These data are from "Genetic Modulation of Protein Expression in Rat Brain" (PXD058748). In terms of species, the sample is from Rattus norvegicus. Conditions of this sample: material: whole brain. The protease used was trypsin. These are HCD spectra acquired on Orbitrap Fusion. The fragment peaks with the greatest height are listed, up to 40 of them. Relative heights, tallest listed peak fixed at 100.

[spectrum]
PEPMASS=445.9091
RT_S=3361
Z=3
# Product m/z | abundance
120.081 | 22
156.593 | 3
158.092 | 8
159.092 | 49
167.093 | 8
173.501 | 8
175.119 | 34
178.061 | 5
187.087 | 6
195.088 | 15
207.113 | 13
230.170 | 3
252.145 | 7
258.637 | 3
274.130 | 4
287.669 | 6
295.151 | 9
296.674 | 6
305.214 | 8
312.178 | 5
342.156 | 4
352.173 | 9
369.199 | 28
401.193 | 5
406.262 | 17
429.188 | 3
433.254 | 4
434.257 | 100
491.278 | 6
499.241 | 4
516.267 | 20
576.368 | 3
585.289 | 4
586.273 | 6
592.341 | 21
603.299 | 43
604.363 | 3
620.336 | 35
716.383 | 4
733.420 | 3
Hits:
* [+304.2071]-EWLSFGHR: 0.65
* [+304.2071]-EWISFGHR: 0.35
Leucine and isoleucine cannot be told apart here.
Measured neutral mass: 1334.705 Da
Ions assigned for the leading candidate: 175.119 = y1, 312.178 = y2, 156.593 = y2++, 369.199 = y3, 516.267 = y4, 258.637 = y4++, 603.299 = y5, 716.383 = y6, 434.257 = b1, 620.336 = b2, 733.420 = b3, 158.092 = y1-NH3, 295.151 = y2-NH3, 352.173 = y3-NH3, 499.241 = y4-NH3, 585.289 = y5-H2O, 586.273 = y5-NH3, 406.262 = a1, 592.341 = a2, 167.093 = int. GH-CO, 195.088 = int. GH, 342.156 = int. FGH, 429.188 = int. SFGH, 120.081 = immonium F, 159.092 = immonium W, 305.214 = intact tag